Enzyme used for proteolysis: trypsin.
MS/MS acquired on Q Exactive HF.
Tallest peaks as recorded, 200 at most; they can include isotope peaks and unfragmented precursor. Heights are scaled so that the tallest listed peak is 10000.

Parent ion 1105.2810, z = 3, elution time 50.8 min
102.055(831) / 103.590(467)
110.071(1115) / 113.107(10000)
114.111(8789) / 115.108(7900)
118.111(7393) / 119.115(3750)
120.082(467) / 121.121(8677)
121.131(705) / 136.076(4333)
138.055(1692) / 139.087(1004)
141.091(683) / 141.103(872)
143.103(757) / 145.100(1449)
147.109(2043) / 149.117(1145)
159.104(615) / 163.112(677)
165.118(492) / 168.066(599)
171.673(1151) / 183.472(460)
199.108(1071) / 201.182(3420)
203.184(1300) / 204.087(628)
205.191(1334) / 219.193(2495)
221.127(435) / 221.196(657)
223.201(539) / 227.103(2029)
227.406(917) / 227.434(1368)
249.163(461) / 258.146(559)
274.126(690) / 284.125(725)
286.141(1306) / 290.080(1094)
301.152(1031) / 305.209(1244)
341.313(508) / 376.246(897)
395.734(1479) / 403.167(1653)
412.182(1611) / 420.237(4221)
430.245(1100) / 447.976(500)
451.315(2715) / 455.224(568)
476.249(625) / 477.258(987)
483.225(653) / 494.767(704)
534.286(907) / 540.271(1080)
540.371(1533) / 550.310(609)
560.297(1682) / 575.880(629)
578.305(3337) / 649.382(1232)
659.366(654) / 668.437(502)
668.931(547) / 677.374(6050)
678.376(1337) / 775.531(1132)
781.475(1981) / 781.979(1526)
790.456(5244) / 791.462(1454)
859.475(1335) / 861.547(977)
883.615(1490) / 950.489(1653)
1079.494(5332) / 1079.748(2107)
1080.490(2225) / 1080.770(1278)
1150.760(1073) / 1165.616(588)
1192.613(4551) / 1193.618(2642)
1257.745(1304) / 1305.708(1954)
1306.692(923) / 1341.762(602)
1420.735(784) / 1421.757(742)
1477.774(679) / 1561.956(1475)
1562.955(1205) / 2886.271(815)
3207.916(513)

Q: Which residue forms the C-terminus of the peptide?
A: K, that is, lysine.

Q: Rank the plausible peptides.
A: {"[iTRAQ8plex]-DGTVLC[Carbamidomethyl]ELINGLYPEGQAPVK[iTRAQ8plex]K[iTRAQ8plex]": "firm"}

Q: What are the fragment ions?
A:
  102.055 imm(E)
  113.107 tag reporter
  114.111 tag reporter
  115.108 tag reporter
  118.111 tag reporter
  119.115 tag reporter
  121.121 tag reporter
  136.076 imm(Y)
  199.108 int(PE-CO)
  227.103 int(PE)
  258.146 int(GTV)
  284.125 int(PEG)
  290.080 int(C[Carbamidomethyl]E)
  305.209 intact tag
  412.182 int(PEGQ)
  420.237 b1
  451.315 y1
  477.258 b2
  540.371 y4++
  550.310 a3
  560.297 b3-H2O
  578.305 b3
  649.382 a4
  659.366 b4-H2O
  668.437 y7++
  677.374 b4
  678.376 b4 iso1
  781.475 y9++
  781.979 y9++ iso1
  790.456 b5
  791.462 b5 iso1
  883.615 y2
  950.489 b6
  1079.748 y4
  1150.760 y5
  1192.613 b8
  1193.618 b8 iso1
  1305.708 b9
  1561.956 y9
  1562.955 y9 iso1